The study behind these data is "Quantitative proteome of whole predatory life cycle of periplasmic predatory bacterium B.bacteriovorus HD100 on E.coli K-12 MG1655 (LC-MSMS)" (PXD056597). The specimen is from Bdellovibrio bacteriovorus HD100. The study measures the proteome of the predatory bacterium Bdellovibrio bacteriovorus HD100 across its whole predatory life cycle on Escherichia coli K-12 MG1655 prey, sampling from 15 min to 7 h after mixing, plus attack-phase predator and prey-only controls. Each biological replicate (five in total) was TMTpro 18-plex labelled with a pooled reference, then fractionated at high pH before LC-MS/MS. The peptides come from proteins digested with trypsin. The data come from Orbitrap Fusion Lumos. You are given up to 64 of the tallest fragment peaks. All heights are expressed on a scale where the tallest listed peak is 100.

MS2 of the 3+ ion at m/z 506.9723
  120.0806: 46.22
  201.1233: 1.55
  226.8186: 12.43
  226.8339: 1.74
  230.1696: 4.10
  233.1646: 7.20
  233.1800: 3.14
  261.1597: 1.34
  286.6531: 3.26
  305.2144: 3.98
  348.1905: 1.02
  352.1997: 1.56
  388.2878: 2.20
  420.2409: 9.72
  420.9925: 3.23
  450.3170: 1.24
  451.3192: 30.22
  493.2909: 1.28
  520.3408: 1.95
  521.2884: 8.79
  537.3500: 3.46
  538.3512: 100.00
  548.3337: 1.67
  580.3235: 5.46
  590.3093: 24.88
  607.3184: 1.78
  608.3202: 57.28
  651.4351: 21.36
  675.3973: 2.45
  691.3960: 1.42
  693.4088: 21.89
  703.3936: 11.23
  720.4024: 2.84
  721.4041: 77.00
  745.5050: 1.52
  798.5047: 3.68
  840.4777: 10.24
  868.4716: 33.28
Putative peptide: [+304.2071]-DTSLFISK[+304.2071] [99%]
Modified residues: a TMTpro tag on the N-terminus and a TMTpro tag on K8; Formula: C57[13C]14H117N11[15N]4O20; Calculated mass: 1517.8950 Da; Error: +0.0 ppm; Explained intensity: 91%; Source protein: Adenylosuccinate synthetase (purA, Q6MN06); Taxon: Bdellovibrio bacteriovorus; Order not shown by the fragments: none
Annotated peaks: y1 at 451.3192, y2 at 538.3512, y3 at 651.4351, y4 at 798.5047, b1 at 420.2409, b2 at 521.2884, b3 at 608.3202, b4 at 721.4041, b5 at 868.4716, y2-18 at 520.3408, b3-18 at 590.3093, b4-18 at 703.3936, a2 at 493.2909, a3 at 580.3235, a4 at 693.4088, a5 at 840.4777, internal-SL at 201.1233, internal-LF-28 at 233.1646, internal-LF at 261.1597, internal-SLF at 348.1905, imm. F at 120.0806, intact tag at 305.2144